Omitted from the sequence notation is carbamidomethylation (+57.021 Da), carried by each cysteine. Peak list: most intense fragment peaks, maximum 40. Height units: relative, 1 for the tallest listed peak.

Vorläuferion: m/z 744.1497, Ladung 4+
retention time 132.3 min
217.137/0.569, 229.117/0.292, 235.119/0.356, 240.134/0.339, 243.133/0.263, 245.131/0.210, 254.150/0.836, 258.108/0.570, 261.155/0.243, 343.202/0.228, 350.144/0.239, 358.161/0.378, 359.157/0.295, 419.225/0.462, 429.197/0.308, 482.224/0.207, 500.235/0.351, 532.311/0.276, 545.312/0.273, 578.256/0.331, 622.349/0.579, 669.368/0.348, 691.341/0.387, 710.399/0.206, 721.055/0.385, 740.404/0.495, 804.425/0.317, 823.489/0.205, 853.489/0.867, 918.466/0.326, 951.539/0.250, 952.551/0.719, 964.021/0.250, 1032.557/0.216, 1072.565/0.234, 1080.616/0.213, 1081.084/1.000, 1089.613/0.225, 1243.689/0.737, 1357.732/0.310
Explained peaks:
261.155: y3
419.225: y5
532.311: y6
669.368: y7
740.404: y8
853.489: y9
952.551: y10
1089.613: y11
545.312: y11^2
1243.689: y13
622.349: y13^2
1357.732: y14
964.021: y19^2
1032.557: y20^2
1081.084: y21^2
721.055: y21^3
343.202: b4
1072.565: y21-NH3^2
254.150: b3-H2O
229.117: DI internal
235.119: PH internal
243.133: IE internal
258.108: AAD internal
350.144: PHD internal
358.161: DIE internal
359.157: TAAD internal
429.197: ADIE internal
578.256: PHDVE internal
691.341: PHDVEI internal
Assignment: VTAADIELPHDVEIINPGHVIAHLSAGGK
Assignment confidence: near certain, 99%
Modifications: none; Formula: C132H213N37O41; Calculated mass: 2972.5720 Da; Mass error: -0.8 ppm; Backbone bonds with an ion: 14 of 28; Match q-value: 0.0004; Protein match: DNA-directed RNA polymerase subunit alpha (rpoA, Q1LI63); Residues: 107-135; Precursor neutral mass: 2972.570 Da; Cleavage: one end was not made by the enzyme; Order not shown by the fragments: V1-A4, D5-L8, D11-I15, P17-G18, S25-A26, G27-K29

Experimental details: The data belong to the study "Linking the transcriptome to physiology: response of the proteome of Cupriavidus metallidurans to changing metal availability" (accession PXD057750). This sample is of Cupriavidus metallidurans CH34 origin. Recorded for this sample: medium: Tris-buffered mineral salt medium with sodium gluconate. The proteins underwent trypsin digestion. Peptides were fragmented with HCD and the spectra were recorded on Orbitrap Exploris 480.